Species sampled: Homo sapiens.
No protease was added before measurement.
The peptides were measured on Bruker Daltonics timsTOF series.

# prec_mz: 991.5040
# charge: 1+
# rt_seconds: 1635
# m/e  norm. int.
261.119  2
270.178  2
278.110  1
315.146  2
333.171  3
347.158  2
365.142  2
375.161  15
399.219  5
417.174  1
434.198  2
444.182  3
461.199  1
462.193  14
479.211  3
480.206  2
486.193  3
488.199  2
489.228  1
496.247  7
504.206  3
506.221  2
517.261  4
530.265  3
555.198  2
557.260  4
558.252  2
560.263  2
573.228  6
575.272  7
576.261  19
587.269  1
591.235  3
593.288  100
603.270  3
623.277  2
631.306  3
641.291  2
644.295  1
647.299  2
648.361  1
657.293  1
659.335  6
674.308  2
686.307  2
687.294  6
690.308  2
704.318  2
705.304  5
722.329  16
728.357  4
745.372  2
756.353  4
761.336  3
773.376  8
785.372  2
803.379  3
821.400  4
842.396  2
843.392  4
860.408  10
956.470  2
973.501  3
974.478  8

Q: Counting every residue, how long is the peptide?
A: Residue count: 9.

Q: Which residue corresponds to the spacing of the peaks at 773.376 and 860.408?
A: Delta = 87.032; match: serine (S) (residue mass 87.032).

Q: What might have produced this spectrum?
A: {"AVVEPYNSI": 0.99}

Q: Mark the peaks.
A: 333.171 y3+, 593.288 y5+, 722.329 y6+, 821.400 y7+, 270.178 b3+, 399.219 b4+, 659.335 b6+, 773.376 b7+, 860.408 b8+, 479.211 y4-NH3+, 575.272 y5-H2O+, 576.261 y5-NH3+, 704.318 y6-H2O+, 705.304 y6-NH3+, 803.379 y7-H2O+, 756.353 b7-NH3+, 842.396 b8-H2O+, 843.392 b8-NH3+, 745.372 a7+, 973.501 prec-H2O+, 974.478 prec-NH3+, 261.119 internal PY, 278.110 internal YN, 365.142 internal YNS, 375.161 internal PYN, 462.193 internal PYNS, 489.228 internal VEPY, 504.206 internal EPYN, 480.206 y4-NH3+ isotope

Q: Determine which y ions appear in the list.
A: y3, y5, y6 and y7.

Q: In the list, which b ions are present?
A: b3, b4, b6, b7 and b8.